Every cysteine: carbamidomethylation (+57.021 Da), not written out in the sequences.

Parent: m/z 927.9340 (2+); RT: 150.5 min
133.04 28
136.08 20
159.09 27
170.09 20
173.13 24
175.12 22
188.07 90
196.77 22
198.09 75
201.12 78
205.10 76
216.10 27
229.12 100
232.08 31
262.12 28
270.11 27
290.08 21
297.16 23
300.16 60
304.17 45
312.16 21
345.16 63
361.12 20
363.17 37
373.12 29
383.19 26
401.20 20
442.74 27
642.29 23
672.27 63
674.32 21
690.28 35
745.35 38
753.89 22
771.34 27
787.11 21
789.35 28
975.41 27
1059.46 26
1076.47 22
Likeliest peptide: VEACETVADTLFNTVW, high
Modified residues: only the fixed ones; Elemental formula: C82H123N19O28S; Calculated mass: 1853.8506 Da; Intensity explained: 65%; Backbone bonds with an ion: 8 of 15; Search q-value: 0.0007; Protein's organism: Dicentrarchus labrax; Neutral mass: 1853.853 Da; Peptide ends: one end was not made by the enzyme; Order not shown by the fragments: V1-E2, C4-T6, A8-D9, L11-T14
Fragment ions:
133.04 28 immonium C(cam)
136.08 20 unassigned
159.09 27 immonium W
170.09 20 unassigned
173.13 24 unassigned
175.12 22 unassigned
188.07 90 unassigned
196.77 22 unassigned
198.09 75 NT-H2O internal
201.12 78 a2
205.10 76 y1
216.10 27 NT internal
229.12 100 b2
232.08 31 AC internal
262.12 28 FN internal
270.11 27 unassigned
290.08 21 CE internal
297.16 23 unassigned
300.16 60 b3
304.17 45 y2
312.16 21 unassigned
345.16 63 FNT-H2O internal
361.12 20 EAC internal
363.17 37 FNT internal
373.12 29 unassigned
383.19 26 unassigned
401.20 20 ETVA internal
442.74 27 unassigned
642.29 23 unassigned
672.27 63 b6-H2O
674.32 21 unassigned
690.28 35 b6
745.35 38 unassigned
753.89 22 unassigned
771.34 27 b7-H2O
787.11 21 unassigned
789.35 28 b7
975.41 27 b9
1059.46 26 unassigned
1076.47 22 b10

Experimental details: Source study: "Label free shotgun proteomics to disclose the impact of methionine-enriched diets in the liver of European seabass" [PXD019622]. The sample comes from Dicentrarchus labrax. Sample details: material: liver; time: 85 days of feeding. Peptides were generated by digestion with trypsin. The peptides were measured on Q Exactive.